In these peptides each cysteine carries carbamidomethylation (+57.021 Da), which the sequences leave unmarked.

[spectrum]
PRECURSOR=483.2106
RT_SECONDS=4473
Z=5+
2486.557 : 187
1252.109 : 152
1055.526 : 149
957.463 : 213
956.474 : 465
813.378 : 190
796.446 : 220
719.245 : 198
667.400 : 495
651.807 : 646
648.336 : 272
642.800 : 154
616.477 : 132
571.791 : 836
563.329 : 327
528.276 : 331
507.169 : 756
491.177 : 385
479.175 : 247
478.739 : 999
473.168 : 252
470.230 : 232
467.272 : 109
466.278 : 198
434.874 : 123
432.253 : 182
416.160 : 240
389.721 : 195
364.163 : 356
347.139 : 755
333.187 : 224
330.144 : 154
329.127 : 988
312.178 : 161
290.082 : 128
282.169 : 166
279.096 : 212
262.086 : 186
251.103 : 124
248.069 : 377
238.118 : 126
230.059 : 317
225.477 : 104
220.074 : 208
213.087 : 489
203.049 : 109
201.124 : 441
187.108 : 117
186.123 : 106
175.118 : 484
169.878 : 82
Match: CSVCPDYDLCSVCEGKGLHR (near certain)
Mods: only the fixed ones
Monoisotopic mass: 2411.0127 Da
Explained intensity: 72%
Backbone bonds with an ion: 12 of 19
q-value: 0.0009
Protein match: Sequestosome-1 (SQSTM1, Q13501)
Position in protein: 142-161
Organism: Homo sapiens
Identified fragments:
478.739	y8^2
329.127	b3-H2O
571.791	y10^2
507.169	b4
347.139	b3
651.807	y11^2
667.400	y6
213.087	PD internal
175.118	y1
956.474	y8
491.177	PDYD internal
248.069	b2
528.276	y9^2
230.059	b2-H2O
479.175	a4
470.230	y8-NH3^2
796.446	y7
279.096	DY internal
220.074	a2
719.245	b6
389.721	y7-H2O^2
262.086	CE-CO internal
312.178	y2
642.800	y11-H2O^2
1055.526	y9
290.082	CE internal
251.103	DY-CO internal
434.874	y11^3
187.108	SV internal
186.123	GK internal

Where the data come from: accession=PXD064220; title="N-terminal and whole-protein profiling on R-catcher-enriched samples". The sample under study is from Homo sapiens. Sample conditions: material: cell line lysate, R-catcher-enriched proteins; treatment: R-catcher pull-down (N-terminal arginylation binder); extract: whole-protein tryptic digest, high-pH RPLC fractionated; fraction: high-pH fraction 11. Cleavage enzyme: trypsin. Which instrument and fragmentation? Q Exactive and HCD.